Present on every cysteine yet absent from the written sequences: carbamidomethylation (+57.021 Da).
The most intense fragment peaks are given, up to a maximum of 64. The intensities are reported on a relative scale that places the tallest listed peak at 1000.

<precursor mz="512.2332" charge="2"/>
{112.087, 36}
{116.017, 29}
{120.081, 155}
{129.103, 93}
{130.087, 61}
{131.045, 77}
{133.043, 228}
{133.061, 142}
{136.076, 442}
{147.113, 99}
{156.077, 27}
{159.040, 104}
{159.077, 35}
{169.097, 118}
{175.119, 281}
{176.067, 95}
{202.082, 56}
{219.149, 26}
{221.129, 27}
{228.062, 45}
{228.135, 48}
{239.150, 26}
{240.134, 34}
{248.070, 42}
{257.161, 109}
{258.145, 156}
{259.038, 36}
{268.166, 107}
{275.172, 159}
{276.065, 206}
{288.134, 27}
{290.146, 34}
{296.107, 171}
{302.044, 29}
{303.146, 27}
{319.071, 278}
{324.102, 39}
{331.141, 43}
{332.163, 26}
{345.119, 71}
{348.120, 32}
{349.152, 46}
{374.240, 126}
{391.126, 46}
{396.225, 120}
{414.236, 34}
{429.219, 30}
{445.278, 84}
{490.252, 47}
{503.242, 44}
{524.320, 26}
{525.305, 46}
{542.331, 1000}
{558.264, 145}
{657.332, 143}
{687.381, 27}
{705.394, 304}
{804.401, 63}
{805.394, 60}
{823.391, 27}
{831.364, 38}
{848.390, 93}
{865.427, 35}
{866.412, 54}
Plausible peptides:
  (carb)-DCYPAVQK [99%]
Formula: C43H66N12O15S | Calculated mass: 1022.4491 Da | Precursor mass error: +2.7 ppm | Cleavages seen: 7 of 7 | Protein match: Importin subunit beta-1 (KPNB1, Q14974) | Residues: 542-549 | Precursor neutral mass: 1022.452 Da | Order not shown by the fragments: none
Identified fragments:
{112.087, 36} (n/a)
{116.017, 29} (n/a)
{120.081, 155} (n/a)
{129.103, 93} (y1-H2O)
{130.087, 61} (y1-NH3)
{131.045, 77} (a1)
{133.043, 228} (imm(C(cam)))
{133.061, 142} (n/a)
{136.076, 442} (imm(Y))
{147.113, 99} (y1)
{156.077, 27} (n/a)
{159.040, 104} (b1)
{159.077, 35} (n/a)
{169.097, 118} (int. PA)
{175.119, 281} (n/a)
{176.067, 95} (n/a)
{202.082, 56} (n/a)
{219.149, 26} (n/a)
{221.129, 27} (n/a)
{228.062, 45} (n/a)
{228.135, 48} (int. VQ)
{239.150, 26} (n/a)
{240.134, 34} (n/a)
{248.070, 42} (n/a)
{257.161, 109} (y2-H2O)
{258.145, 156} (y2-NH3)
{259.038, 36} (n/a)
{268.166, 107} (int. PAV)
{275.172, 159} (y2)
{276.065, 206} (n/a)
{288.134, 27} (n/a)
{290.146, 34} (n/a)
{296.107, 171} (int. CY-CO)
{302.044, 29} (n/a)
{303.146, 27} (n/a)
{319.071, 278} (b2)
{324.102, 39} (int. CY)
{331.141, 43} (n/a)
{332.163, 26} (int. YPA)
{345.119, 71} (n/a)
{348.120, 32} (n/a)
{349.152, 46} (n/a)
{374.240, 126} (y3)
{391.126, 46} (n/a)
{396.225, 120} (int. PAVQ)
{414.236, 34} (n/a)
{429.219, 30} (n/a)
{445.278, 84} (y4)
{490.252, 47} (n/a)
{503.242, 44} (n/a)
{524.320, 26} (n/a)
{525.305, 46} (y5-NH3)
{542.331, 1000} (y5)
{558.264, 145} (n/a)
{657.332, 143} (n/a)
{687.381, 27} (n/a)
{705.394, 304} (y6)
{804.401, 63} (n/a)
{805.394, 60} (n/a)
{823.391, 27} (n/a)
{831.364, 38} (n/a)
{848.390, 93} (n/a)
{865.427, 35} (y7)
{866.412, 54} (n/a)

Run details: Sample species: Homo sapiens. Recorded for this sample: strain: HEK293T; material: cells; method: Q Exactive, data-dependent MS/MS. Digestion protease: trypsin. The spectra were recorded with HCD fragmentation.